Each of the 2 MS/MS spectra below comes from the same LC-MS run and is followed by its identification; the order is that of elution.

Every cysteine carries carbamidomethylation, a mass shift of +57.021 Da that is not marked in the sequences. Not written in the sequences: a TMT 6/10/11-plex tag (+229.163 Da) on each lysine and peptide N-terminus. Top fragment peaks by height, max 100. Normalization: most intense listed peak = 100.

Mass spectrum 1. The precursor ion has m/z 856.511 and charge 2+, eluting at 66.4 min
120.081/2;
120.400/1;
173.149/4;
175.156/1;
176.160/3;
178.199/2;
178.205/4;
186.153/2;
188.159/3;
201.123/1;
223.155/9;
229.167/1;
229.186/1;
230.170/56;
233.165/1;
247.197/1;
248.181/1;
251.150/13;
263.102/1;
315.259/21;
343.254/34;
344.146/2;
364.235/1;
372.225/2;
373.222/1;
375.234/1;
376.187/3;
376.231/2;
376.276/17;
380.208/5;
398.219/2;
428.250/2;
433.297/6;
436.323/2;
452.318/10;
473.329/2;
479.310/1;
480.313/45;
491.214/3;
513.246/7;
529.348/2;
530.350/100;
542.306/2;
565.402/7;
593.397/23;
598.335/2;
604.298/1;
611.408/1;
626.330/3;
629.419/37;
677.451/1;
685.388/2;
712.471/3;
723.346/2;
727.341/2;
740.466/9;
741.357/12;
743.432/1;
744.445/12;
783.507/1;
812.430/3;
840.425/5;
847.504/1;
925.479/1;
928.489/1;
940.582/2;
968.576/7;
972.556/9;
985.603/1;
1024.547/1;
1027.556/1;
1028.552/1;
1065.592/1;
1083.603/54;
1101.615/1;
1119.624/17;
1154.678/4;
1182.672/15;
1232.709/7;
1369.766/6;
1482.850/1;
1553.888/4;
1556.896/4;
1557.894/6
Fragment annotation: {"y1 +K": 376.276, "y2 +G": 433.297, "y3 +P": 530.350, "y4 +V": 629.419, "y5 +D": 744.445, "y7 +DI": 972.556, "y8 +F": 1119.624, "y9 +L": 1232.709, "y10 +H": 1369.766, "y10 2+": 685.388, "b1 +I": 343.254, "b2 +H": 480.313, "b3 +L": 593.397, "b4 +F": 740.466, "b5 2+ +D": 428.250, "b6 +I": 968.576, "b7 +D": 1083.603, "b7 2+": 542.306, "b8 +V": 1182.672, "y4-H2O": 611.408, "y8-H2O": 1101.615, "b7-H2O": 1065.592, "a1": 315.259, "a2": 452.318, "a3": 565.402, "a4": 712.471, "a6": 940.582, "a8": 1154.678, "precursor-H2O 2+": 847.504, "HL-CO internal": 223.155, "HL internal": 251.150, "FD internal": 263.102, "DID internal": 344.146, "LFD internal": 376.187, "HLF internal": 398.219, "FDID internal": 491.214, "HLFD internal": 513.246, "Imm-F": 120.081, "cleaved tag": 230.170}
Proposed peptides:
* IHLFDIDVPGK - confident

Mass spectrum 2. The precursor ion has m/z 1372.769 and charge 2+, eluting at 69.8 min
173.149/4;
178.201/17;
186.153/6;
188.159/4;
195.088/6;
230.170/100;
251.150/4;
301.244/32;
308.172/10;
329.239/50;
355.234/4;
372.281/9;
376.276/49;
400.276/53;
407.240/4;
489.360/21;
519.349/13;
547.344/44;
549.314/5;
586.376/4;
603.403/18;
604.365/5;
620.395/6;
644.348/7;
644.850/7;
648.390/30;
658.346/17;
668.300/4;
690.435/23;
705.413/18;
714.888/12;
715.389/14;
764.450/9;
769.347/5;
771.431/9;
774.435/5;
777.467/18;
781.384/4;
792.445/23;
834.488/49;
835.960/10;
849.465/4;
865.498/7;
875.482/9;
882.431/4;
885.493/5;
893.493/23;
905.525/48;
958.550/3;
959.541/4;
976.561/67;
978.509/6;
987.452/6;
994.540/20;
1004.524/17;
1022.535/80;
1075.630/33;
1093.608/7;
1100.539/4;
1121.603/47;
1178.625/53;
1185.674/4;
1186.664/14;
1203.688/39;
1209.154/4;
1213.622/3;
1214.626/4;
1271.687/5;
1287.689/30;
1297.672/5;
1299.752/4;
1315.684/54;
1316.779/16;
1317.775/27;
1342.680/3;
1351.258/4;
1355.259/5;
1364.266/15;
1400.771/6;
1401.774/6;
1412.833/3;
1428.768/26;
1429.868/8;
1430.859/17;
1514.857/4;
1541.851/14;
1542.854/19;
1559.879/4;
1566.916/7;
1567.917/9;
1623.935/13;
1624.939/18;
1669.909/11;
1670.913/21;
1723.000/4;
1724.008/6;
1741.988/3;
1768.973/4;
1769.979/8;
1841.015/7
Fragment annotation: {"y1 +K": 376.276, "y2 +L": 489.360, "y3 +N": 603.403, "y4 +S": 690.435, "y5 +S": 777.467, "y6 +G": 834.488, "y7 +A": 905.525, "y8 +A": 976.561, "y9 +V": 1075.630, "y10 +Q": 1203.688, "y11 +I": 1316.779, "y12 +L": 1429.868, "y13 +H": 1566.916, "y14 +G": 1623.935, "y15 +V": 1723.000, "b1 +V": 329.239, "b2 +A": 400.276, "b3 +F": 547.344, "b4 +T": 648.390, "b5 +G": 705.413, "b6 +S": 792.445, "b7 +T": 893.493, "b8 +E": 1022.535, "b9 +V": 1121.603, "b10 +G": 1178.625, "b11 +H": 1315.684, "b11 2+": 658.346, "b12 +L": 1428.768, "b12 2+": 714.888, "b13 +I": 1541.851, "b13 2+": 771.431, "b14 +Q": 1669.909, "b15 +V": 1768.973, "y3-NH3": 586.376, "y8-H2O": 958.550, "y8-NH3": 959.541, "y10-H2O": 1185.674, "y10-NH3": 1186.664, "y11-NH3": 1299.752, "y12-NH3": 1412.833, "b6-H2O": 774.435, "b7-H2O": 875.482, "b8-H2O": 1004.524, "b11-H2O": 1297.672, "a1": 301.244, "a2": 372.281, "a3": 519.349, "a4": 620.395, "a6": 764.450, "a7": 865.498, "a8": 994.540, "a9": 1093.608, "a11": 1287.689, "a12": 1400.771, "precursor-NH3 2+": 1364.266, "GH internal": 195.088, "HL internal": 251.150, "GHL internal": 308.172, "LIQ internal": 355.234, "VGHL internal": 407.240, "cleaved tag": 230.170, "b12 2+ isotope": 715.389, "a12 isotope": 1401.774, "b13 isotope": 1542.854, "y13 isotope": 1567.917, "y14 isotope": 1624.939, "b14 isotope": 1670.913, "y15 isotope": 1724.008, "b15 isotope": 1769.979}
Proposed peptides:
* VAFTGSTEVGHLIQVAAGSSNLK - confident

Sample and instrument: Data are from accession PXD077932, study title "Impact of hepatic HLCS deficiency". The material is from Mus musculus. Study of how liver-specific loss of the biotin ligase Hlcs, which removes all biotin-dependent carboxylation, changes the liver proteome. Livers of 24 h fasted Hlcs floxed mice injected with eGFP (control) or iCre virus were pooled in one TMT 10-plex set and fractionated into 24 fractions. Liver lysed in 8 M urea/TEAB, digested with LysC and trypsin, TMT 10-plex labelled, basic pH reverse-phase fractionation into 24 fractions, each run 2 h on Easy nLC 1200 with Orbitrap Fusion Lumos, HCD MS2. Sample conditions: run type: fraction series; material: liver; genotype: Hlcs floxed; time: 24 h fasted; tmt mix: eGFP-injected control and iCre-injected Hlcs liver knockout; fraction: 12. Cleaved with trypsin. The instrument was Orbitrap Fusion Lumos, and the fragmentation method was HCD.